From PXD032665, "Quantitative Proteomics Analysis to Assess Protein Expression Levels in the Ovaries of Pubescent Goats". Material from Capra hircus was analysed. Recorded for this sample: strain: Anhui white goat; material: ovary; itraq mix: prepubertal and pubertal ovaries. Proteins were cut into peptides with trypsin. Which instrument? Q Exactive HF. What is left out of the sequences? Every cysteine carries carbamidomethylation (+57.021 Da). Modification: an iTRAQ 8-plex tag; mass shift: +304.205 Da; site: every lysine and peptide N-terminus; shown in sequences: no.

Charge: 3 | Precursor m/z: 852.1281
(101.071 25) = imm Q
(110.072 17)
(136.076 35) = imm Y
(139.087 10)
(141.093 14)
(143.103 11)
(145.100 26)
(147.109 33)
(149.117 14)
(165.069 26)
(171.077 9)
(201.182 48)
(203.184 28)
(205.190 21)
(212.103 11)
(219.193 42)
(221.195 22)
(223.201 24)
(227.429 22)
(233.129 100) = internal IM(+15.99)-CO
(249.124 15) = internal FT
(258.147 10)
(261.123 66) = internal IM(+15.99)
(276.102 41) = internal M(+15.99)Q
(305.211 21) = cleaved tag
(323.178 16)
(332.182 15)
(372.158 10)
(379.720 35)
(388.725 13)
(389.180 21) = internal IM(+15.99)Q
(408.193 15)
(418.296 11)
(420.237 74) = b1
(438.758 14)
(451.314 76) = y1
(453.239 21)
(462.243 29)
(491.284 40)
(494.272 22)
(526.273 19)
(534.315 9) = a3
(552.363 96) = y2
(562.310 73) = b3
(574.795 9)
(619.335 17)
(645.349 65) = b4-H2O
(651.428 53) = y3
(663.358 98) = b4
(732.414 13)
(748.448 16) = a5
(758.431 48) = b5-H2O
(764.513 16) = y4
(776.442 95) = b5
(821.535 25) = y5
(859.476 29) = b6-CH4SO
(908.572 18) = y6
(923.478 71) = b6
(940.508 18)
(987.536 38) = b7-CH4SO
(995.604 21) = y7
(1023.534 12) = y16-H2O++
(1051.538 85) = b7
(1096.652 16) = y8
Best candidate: DAATIM(+15.99)QPYFTSSGLVTK (99%)
Formula: C100[13C]14H184N26[15N]2O35S
Explained intensity: 66%
Bond coverage: 14 of 17
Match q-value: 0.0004